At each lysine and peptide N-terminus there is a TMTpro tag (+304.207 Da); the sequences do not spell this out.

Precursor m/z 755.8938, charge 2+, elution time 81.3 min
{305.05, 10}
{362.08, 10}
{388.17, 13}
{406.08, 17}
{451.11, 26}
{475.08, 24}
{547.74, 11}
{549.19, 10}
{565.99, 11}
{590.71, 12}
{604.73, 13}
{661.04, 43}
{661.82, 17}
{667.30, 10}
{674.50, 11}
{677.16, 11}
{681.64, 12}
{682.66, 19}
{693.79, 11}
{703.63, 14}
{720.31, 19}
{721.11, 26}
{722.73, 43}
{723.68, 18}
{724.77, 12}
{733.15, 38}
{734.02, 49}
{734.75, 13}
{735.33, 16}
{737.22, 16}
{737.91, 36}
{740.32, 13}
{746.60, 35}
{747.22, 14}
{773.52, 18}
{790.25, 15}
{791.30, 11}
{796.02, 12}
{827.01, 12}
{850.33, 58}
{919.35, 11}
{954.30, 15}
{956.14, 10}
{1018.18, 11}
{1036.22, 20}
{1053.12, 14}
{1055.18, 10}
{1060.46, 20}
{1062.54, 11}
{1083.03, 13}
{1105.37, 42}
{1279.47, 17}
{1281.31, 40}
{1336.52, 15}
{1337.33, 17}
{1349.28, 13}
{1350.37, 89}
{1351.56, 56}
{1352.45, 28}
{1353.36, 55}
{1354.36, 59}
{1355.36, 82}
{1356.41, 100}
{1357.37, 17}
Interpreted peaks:
388.17  y(4)
661.04  y(6)
790.25  y(7)
919.35  y(8)
1105.37  y(10)
406.08  b(1)
721.11  b(4)
850.33  b(5)
1036.22  b(6)
1279.47  b(9)
1336.52  b(10)
475.08  y(5) or b(2)-H2O
1018.18  y(9) or b(6)-H2O
746.60  p-H2O^2
Candidate: TSVEEWSVGGR
Confidence in the match: high
Close rivals: none close
PTMs: only the fixed ones
Chemical formula: C59[13C]7H104N16[15N]2O22
Calculated mass: 1509.7748 Da
Explained intensity: 22%
Cleavages seen: 8 of 10
Measured neutral mass: 1509.773 Da

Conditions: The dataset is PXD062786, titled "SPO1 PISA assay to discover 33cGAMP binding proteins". The sample was sourced from Bacillus phage SPO1. Conditions of this sample: material: phage-infected cell lysate; extract: soluble protein after heat treatment (PISA); multiplexed conditions: buffer control, 3′3′-cGAMP 200 µM, 3′3′-cGG 200 µM; heat gradient 48–58 °C. The protease here was trypsin. These are CID spectra acquired on Orbitrap Eclipse. MS2 resolution: low (0.5 m/z tolerance).